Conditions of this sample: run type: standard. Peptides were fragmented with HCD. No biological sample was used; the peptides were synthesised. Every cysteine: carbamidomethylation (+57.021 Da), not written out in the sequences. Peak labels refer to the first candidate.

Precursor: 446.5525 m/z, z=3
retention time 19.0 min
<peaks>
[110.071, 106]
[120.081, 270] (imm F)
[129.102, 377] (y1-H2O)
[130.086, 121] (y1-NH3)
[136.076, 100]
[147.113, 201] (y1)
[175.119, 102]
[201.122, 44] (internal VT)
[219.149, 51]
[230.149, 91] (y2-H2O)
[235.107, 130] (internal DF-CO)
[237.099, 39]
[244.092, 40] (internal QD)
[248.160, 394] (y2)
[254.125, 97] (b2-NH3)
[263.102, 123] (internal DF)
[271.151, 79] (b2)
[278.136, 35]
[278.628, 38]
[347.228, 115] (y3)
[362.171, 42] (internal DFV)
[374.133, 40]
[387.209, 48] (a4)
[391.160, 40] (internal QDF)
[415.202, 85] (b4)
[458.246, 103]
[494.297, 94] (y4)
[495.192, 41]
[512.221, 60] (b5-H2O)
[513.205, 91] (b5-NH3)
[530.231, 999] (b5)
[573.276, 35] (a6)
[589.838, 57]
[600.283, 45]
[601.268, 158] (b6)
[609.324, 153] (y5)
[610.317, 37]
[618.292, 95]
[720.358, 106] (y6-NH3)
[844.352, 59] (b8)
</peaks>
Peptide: NRGSDAQDFVTK (0.99)
Calculated mass: 1336.6371 Da | Precursor mass error: -1.1 ppm | Share of listed intensity explained: 82% | Neutral mass: 1336.636 Da | Residues whose order the peaks leave open: N1-R2, G3-S4